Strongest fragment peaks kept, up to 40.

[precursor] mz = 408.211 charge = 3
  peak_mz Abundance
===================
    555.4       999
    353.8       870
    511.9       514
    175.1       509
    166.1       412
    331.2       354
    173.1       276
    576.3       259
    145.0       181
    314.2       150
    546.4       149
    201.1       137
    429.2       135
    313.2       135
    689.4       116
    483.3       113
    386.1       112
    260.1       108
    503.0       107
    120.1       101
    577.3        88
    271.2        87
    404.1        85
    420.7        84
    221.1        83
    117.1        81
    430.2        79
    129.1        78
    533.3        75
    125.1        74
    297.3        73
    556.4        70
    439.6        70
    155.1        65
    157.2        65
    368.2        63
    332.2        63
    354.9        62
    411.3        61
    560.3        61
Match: LSGSGDLFDRR (confidence 0.99)
Mods: none; Theoretical neutral mass: 1221.6102 Da; Bonds covered: 9 of 10; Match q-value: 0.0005; Protein match: Glycogen debranching protein GlgX (glgX, A0ABU5LKU3); Location: 432-442
Matched peaks:
555.4 → y10++
353.8 → y5++
511.9 → y9++
175.1 → y1
166.1 → y2++
331.2 → y2
173.1 → a2 or b4++
576.3 → y4-NH3
314.2 → y2-NH3
546.4 → y10-H2O++
201.1 → b2
429.2 → y3-NH3
313.2 → y2-H2O
689.4 → y5-NH3
483.3 → y8++
120.1 → imm. F
577.3 → y4-NH3 M+1
297.3 → y4++
439.6 → y7++
411.3 → y6++

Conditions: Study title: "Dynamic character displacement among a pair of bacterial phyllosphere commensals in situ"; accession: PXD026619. Species in the dataset: Rhizobium sp. Leaf68 and Sphingomonas sp. Leaf257. The protein sample was treated with trypsin for digestion. The spectra come from Orbitrap Fusion, and fragmentation was by HCD. Fragment masses are of low resolution, good to about 0.5 m/z.